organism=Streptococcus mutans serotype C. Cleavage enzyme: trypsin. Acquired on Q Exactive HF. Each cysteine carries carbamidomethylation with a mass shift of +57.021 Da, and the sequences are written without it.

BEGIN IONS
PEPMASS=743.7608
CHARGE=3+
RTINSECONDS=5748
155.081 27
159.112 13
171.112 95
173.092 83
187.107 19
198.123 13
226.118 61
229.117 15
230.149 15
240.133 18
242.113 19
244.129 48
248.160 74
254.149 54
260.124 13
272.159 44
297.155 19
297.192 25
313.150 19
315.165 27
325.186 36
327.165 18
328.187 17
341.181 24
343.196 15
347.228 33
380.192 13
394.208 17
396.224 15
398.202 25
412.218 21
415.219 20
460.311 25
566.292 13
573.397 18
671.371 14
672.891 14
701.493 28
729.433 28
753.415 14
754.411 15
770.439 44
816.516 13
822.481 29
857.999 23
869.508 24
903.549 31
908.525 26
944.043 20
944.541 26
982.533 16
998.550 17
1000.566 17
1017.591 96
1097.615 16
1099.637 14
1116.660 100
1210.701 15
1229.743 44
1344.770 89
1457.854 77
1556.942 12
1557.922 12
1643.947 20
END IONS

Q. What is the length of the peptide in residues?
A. A total of 22 residues.

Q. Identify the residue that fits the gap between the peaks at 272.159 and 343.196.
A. The gap equals 71.037 and corresponds to alanine (A), which has a residue mass of 71.037.

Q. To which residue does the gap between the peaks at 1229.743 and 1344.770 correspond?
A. They sit 115.027 apart, and that matches aspartate (D) (residue mass 115.027).

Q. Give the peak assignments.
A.
- 248.160: y2
- 347.228: y3
- 460.311: y4
- 573.397: y5
- 701.493: y6
- 816.516: y7
- 903.549: y8
- 1017.591: y9
- 1116.660: y10
- 1229.743: y11
- 1344.770: y12
- 672.891: y12++
- 1457.854: y13
- 729.433: y13++
- 1643.947: y15
- 822.481: y15++
- 857.999: y16++
- 908.525: y17++
- 944.043: y18++
- 171.112: b2
- 272.159: b3
- 343.196: b4
- 230.149: y2-H2O
- 1000.566: y9-NH3
- 1099.637: y10-NH3
- 254.149: b3-H2O
- 325.186: b4-H2O
- 396.224: b5-H2O
- 754.411: b9-H2O
- 155.081: int(AT-H2O)
- 159.112: int(SV-CO)
- 173.092: int(AT)
- 187.107: int(SV)
- 229.117: int(LD)
- 242.113: int(TAS-H2O)
- 244.129: int(DK)
- 260.124: int(TAS)
- 315.165: int(ATAA)
- 328.187: int(VLD)
- 415.219: int(SVLD)
- 944.541: y18++ 13C

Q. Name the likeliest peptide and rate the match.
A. {"VATAATASVLDIVNSDKLLVTK": "99%"}

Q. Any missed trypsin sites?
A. Missed sites: 1, after K17.

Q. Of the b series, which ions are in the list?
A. b2, b3 and b4.

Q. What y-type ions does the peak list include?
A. y2, y3, y4, y5, y6, y7, y8, y9, y10, y11, y12, y13, y15, y16, y17 and y18.

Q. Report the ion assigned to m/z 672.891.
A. At m/z 672.891: y12++, corresponding to the last 12 residues (DIVNSDKLLVTK), charge 2+.